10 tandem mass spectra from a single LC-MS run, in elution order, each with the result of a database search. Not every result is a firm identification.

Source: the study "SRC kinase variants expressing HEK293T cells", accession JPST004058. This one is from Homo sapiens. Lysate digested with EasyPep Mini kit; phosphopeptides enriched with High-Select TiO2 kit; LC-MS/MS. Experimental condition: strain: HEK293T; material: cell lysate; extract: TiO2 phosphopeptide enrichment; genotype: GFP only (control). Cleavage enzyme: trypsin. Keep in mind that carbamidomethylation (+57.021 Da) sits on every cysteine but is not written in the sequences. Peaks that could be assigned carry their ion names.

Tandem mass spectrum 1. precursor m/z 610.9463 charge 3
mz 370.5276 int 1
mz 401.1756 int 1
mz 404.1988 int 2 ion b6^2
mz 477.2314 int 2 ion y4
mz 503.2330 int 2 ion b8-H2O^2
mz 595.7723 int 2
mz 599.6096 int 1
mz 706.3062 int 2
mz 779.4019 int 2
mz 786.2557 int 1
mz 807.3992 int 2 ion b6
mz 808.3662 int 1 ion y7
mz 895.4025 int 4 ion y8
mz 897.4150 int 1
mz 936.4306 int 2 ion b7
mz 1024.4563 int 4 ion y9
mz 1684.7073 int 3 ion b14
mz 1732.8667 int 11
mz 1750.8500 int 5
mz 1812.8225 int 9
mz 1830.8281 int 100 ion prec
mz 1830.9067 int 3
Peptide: RRS[+79.9663]EVVESTTESQDK
Confidence in the match: highly likely
Could also be: nothing close

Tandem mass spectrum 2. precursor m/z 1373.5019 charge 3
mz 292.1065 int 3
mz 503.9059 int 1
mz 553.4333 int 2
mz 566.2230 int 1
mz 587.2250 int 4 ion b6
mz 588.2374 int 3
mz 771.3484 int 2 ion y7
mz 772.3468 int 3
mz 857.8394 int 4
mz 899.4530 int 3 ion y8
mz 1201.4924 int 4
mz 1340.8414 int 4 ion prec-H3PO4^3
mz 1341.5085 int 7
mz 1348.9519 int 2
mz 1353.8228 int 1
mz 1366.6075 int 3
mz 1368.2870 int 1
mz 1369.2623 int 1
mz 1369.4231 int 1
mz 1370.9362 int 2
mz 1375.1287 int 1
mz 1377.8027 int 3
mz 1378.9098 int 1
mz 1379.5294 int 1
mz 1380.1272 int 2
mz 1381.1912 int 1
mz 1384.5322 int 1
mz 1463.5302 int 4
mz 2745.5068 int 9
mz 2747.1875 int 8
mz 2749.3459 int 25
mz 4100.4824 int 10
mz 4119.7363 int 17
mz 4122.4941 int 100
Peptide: LGGDEDGYEEEEDENSRQS[+79.9663]EDDDS[+79.9663]ETEKPEADDPK
Confidence in the match: less likely
Could also be: LGGDEDGYEEEEDENS[+79.9663]RQSEDDDS[+79.9663]ETEKPEADDPK, less likely; LGGDEDGYEEEEDENS[+79.9663]RQS[+79.9663]EDDDSETEKPEADDPK, less likely; LGGDEDGY[+79.9663]EEEEDENSRQSEDDDS[+79.9663]ETEKPEADDPK, less likely
The doubt is over which residue is modified.

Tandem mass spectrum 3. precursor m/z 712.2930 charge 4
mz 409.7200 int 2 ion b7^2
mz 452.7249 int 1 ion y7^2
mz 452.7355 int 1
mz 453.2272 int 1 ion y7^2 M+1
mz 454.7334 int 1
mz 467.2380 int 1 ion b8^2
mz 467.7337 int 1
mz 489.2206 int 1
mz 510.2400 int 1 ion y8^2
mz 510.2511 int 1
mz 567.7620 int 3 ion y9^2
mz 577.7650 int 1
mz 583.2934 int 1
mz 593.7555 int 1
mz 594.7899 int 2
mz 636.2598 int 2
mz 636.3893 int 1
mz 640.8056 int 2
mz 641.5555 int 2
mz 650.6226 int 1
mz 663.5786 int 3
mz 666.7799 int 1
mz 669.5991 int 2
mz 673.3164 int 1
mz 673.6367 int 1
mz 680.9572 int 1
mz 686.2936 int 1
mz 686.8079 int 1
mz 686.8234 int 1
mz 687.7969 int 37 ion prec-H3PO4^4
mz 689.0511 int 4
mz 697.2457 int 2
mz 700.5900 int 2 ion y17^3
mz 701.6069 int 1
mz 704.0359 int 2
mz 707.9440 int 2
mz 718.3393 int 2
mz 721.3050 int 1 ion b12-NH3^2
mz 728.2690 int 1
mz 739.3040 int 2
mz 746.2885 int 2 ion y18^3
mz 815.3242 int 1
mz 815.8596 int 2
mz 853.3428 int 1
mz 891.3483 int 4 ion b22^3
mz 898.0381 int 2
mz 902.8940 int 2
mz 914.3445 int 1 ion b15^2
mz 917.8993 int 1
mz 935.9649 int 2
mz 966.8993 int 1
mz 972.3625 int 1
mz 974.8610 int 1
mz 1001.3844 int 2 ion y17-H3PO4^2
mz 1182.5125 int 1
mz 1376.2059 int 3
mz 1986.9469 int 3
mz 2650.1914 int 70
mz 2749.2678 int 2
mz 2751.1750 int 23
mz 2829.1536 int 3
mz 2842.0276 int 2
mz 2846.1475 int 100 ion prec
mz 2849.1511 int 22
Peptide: RLPQDHADS[+79.9663]CVVSS[+79.9663]DDEELSRDR
Confidence in the match: about even
Could also be: RLPQDHADS[+79.9663]CVVS[+79.9663]SDDEELSRDR, less likely; RLPQDHADSCVVS[+79.9663]S[+79.9663]DDEELSRDR, less likely
The doubt is over which residue is modified.

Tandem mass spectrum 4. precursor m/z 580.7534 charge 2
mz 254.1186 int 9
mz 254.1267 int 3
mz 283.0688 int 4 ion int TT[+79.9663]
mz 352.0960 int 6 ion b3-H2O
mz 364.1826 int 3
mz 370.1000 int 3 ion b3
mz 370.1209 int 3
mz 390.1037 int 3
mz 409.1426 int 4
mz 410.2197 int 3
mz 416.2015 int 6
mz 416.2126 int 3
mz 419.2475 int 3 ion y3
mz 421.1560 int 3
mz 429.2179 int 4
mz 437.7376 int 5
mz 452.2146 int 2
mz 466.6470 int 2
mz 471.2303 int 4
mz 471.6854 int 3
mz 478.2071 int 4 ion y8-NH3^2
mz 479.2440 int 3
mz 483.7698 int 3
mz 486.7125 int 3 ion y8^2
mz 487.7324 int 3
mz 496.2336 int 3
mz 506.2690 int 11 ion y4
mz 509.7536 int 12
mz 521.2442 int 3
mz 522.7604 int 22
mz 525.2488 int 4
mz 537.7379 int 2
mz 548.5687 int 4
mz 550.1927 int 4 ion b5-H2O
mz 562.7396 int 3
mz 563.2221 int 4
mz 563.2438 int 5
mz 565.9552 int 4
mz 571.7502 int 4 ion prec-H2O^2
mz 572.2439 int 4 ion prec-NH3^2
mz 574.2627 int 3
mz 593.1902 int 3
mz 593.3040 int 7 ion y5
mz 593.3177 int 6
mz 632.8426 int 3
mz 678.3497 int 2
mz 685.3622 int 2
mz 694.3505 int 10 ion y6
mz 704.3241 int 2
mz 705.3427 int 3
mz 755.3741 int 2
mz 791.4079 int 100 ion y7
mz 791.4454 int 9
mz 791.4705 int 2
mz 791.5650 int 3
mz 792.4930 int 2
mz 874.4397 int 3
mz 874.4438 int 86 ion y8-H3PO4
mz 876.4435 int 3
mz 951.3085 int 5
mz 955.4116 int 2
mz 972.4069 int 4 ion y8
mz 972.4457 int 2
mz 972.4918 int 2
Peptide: STT[+79.9663]PTSSPFR
Confidence in the match: highly likely
Could also be: nothing close

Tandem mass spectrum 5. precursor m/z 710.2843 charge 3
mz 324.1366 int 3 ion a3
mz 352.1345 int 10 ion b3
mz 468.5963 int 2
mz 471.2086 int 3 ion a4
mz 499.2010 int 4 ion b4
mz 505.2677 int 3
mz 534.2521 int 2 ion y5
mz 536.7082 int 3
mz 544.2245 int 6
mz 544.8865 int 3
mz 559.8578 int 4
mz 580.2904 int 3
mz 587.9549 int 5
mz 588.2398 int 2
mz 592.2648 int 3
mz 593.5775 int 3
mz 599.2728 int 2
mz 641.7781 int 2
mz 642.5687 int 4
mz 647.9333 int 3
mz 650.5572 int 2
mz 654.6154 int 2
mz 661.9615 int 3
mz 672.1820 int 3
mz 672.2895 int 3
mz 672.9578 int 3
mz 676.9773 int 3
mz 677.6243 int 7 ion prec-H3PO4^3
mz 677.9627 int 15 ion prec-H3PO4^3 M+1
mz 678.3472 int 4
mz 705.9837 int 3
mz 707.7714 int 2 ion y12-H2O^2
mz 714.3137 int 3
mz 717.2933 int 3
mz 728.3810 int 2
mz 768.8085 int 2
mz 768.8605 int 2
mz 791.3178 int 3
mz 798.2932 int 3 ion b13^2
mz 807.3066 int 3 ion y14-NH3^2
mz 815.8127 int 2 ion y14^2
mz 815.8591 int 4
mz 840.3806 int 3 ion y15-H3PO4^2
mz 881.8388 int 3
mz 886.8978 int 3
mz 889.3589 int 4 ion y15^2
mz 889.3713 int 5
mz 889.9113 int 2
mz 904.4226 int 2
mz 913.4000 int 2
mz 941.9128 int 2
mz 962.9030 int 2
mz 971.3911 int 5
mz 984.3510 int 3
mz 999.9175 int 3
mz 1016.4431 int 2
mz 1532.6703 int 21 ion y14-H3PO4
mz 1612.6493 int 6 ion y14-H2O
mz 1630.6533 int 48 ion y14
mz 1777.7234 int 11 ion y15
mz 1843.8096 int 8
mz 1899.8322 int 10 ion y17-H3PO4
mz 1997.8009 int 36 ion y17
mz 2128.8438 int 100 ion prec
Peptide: MGYFPTEEKS[+79.9663]ETDENSGK
Confidence in the match: less likely
Could also be: MGYFPTEEKSET[+79.9663]DENSGK, less likely
The doubt is over which residue is modified.

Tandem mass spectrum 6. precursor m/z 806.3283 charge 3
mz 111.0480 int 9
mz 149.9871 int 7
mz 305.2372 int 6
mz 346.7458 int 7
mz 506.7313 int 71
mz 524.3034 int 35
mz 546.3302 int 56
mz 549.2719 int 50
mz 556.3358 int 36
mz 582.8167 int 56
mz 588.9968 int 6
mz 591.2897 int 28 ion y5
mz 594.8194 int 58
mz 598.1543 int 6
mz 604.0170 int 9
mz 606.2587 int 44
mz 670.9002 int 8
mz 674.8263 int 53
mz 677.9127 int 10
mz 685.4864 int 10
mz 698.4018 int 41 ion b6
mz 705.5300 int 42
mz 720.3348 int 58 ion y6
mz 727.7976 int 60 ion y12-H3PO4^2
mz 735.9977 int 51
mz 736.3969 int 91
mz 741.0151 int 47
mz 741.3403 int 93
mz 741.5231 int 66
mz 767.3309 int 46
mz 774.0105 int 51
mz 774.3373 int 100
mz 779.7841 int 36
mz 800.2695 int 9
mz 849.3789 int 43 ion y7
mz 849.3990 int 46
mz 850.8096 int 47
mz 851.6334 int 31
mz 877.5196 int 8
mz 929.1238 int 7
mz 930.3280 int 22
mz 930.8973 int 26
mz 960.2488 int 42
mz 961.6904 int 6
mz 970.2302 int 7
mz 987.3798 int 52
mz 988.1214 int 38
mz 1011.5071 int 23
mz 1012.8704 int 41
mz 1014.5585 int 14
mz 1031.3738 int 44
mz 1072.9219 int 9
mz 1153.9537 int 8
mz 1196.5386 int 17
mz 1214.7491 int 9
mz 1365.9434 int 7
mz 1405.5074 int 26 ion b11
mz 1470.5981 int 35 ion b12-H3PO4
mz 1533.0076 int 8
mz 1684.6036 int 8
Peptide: KDIEVLS[+79.9663]EDT[+79.9663]DYEEDEVTK
Confidence in the match: about even
Could also be: KDIEVLS[+79.9663]EDTDY[+79.9663]EEDEVTK, less likely; KDIEVLSEDT[+79.9663]DY[+79.9663]EEDEVTK, less likely
The doubt is over which residue is modified.

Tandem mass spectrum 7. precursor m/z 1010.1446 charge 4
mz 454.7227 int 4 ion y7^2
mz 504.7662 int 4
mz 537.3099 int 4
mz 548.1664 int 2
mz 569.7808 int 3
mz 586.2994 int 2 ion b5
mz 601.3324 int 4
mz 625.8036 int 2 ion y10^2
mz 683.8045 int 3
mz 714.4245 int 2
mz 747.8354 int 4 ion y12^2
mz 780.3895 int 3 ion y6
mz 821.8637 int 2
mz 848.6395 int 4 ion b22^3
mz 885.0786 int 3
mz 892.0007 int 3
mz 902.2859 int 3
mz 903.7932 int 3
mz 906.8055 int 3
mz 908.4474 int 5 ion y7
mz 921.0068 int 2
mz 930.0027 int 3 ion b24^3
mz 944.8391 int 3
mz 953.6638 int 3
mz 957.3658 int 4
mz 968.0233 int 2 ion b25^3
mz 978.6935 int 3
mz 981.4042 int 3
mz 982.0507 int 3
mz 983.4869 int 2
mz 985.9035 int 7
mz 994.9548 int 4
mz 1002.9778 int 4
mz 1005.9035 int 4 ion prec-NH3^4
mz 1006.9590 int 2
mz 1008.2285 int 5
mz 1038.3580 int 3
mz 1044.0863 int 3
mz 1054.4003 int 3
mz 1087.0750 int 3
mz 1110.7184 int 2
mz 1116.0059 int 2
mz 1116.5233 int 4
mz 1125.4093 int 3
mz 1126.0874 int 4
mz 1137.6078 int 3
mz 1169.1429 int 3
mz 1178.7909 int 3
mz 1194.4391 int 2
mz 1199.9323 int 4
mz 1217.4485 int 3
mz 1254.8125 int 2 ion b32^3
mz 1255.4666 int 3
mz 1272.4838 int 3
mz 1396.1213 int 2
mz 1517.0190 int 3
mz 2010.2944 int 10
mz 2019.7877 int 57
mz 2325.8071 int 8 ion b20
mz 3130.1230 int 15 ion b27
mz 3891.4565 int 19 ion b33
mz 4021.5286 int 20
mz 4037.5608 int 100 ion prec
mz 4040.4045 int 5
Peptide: RSDVQEESEGS[+79.9663]DTDDNKDS[+79.9663]AAFEDNEVQDEFLEK
Confidence in the match: less likely
Could also be: RSDVQEES[+79.9663]EGSDTDDNKDS[+79.9663]AAFEDNEVQDEFLEK, less likely; RSDVQEES[+79.9663]EGS[+79.9663]DTDDNKDSAAFEDNEVQDEFLEK, less likely; RSDVQEESEGS[+79.9663]DT[+79.9663]DDNKDSAAFEDNEVQDEFLEK, less likely
The doubt is over which residue is modified.

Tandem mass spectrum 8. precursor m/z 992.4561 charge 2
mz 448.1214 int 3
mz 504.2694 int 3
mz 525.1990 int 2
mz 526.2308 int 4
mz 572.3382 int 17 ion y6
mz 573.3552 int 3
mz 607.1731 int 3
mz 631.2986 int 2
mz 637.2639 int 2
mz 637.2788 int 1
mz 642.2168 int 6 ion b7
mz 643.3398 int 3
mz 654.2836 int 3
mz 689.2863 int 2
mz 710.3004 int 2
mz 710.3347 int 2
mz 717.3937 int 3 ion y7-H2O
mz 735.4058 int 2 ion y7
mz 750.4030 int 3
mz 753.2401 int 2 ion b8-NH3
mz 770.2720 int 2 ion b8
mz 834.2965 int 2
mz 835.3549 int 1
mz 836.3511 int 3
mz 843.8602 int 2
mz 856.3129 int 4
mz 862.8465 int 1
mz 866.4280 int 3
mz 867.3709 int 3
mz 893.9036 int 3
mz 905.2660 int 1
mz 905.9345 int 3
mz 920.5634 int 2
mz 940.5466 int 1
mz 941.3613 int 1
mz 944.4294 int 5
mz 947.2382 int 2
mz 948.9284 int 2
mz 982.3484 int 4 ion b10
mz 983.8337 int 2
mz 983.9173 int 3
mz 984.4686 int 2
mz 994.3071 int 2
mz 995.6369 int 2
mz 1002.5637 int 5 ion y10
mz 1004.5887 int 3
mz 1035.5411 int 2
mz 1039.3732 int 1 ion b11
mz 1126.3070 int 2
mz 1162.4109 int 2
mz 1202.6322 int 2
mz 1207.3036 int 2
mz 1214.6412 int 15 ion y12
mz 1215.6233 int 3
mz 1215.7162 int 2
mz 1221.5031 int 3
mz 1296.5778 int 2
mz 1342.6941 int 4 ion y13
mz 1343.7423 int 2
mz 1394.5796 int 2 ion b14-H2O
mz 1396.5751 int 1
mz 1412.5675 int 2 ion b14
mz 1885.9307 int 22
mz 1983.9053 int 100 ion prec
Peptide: S[+79.9663]SSGSGVQPDGPLYPLSAGK
Confidence in the match: less likely
Could also be: SSSGS[+79.9663]GVQPDGPLYPLSAGK, less likely; SSS[+79.9663]GSGVQPDGPLYPLSAGK, less likely; SS[+79.9663]SGSGVQPDGPLYPLSAGK, less likely
The doubt is over which residue is modified.

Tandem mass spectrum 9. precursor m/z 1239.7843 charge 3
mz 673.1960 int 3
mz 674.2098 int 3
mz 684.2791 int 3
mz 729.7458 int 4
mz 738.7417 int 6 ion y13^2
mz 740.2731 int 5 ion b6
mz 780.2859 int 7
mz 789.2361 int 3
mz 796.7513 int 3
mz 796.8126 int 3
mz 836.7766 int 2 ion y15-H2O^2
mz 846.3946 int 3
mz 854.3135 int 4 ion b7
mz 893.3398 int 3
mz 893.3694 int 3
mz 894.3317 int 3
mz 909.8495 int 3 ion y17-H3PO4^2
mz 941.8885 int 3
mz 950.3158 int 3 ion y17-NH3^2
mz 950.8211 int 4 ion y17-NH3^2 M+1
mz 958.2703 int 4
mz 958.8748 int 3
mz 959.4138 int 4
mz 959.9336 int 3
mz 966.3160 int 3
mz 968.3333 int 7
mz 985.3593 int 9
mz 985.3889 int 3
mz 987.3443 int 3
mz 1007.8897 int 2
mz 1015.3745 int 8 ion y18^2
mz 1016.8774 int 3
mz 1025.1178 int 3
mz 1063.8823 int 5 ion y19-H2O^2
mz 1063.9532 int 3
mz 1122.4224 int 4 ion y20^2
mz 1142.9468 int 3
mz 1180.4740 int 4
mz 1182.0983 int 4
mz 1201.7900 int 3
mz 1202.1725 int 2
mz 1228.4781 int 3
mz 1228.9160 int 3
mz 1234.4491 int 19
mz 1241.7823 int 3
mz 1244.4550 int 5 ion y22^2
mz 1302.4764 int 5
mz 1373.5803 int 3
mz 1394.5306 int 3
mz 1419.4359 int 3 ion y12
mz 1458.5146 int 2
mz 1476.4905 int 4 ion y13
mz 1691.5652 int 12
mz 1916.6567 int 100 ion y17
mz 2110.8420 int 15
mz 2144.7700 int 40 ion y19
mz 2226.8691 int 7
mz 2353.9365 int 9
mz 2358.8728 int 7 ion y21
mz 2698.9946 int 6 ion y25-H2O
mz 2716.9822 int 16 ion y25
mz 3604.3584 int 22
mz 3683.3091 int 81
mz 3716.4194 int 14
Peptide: FSEMMNNM[+15.9949]GGDEDVDLPEVDGADDDSQDS[+79.9663]DDEK
Confidence in the match: more likely than not
Could also be: FSEMMNNM[+15.9949]GGDEDVDLPEVDGADDDS[+79.9663]QDSDDEK, less likely
The doubt is over which residue is modified.

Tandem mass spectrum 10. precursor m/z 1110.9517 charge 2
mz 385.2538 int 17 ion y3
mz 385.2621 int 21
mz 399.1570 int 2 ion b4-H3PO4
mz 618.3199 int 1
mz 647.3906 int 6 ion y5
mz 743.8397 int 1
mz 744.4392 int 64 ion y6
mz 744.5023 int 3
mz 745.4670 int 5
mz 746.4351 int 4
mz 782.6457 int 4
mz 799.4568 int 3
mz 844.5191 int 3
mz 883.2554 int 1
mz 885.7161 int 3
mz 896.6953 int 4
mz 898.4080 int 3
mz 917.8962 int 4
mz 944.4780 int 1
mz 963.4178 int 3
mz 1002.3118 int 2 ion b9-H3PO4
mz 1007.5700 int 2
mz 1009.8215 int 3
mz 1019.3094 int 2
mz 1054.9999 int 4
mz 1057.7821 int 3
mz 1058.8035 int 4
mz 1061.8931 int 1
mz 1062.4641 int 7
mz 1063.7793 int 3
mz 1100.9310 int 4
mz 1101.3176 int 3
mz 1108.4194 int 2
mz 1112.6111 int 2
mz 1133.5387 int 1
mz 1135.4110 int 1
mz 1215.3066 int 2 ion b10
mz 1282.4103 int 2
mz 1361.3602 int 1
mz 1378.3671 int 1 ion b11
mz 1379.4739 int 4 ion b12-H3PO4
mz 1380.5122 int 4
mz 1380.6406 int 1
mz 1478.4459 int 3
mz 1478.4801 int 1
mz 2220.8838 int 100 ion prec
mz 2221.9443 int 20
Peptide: S[+79.9663]EAEDEDDEDYVPYVPLR
Confidence in the match: highly likely
Could also be: nothing close